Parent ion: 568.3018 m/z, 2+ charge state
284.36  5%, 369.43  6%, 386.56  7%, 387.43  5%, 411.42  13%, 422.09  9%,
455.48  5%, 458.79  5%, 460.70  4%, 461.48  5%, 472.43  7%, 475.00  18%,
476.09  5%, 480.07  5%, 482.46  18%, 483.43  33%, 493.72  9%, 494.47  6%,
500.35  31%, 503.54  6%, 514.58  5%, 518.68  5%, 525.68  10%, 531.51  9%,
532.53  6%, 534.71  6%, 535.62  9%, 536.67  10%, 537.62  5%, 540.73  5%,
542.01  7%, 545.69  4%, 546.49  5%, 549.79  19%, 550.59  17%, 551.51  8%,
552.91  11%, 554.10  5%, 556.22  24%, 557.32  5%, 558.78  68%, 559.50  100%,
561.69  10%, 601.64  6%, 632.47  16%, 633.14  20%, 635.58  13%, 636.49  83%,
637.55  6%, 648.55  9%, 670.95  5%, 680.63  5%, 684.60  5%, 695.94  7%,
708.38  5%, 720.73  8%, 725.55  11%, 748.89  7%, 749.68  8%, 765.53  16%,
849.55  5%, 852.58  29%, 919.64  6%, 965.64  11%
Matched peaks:
411.42,y3
636.49,y5
765.53,y6
852.58,y7
965.64,y8
483.43,y8 2+
284.36,b3
500.35,b5
725.55,b7
482.46,b5-H2O
472.43,a5
559.50,precursor-H2O 2+
637.55,y5 isotope
Putative peptide: VALSEPQPER[+10.0083] (99%)
Theoretical neutral mass: 1134.5909 Da
Error: -1.6 ppm
Bond coverage: 5 of 9
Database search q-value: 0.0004
From protein: Serrate RNA effector molecule homolog (SRRT, Q9BXP5)
Observed mass: 1134.589 Da
Order not fixed by the main ion series: V1-A2, P6-Q7, P8-R10

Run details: Species of origin: Homo sapiens. The sample: strain: HCT116; material: cells; treatment: anti-FLAG immunoprecipitation (iChIP of p16INK4A locus). For digestion, trypsin was used. The fragmentation method was CID, and the measurements were made on LTQ Orbitrap Velos. Low-resolution MS/MS; allow 0.5 m/z on fragment masses.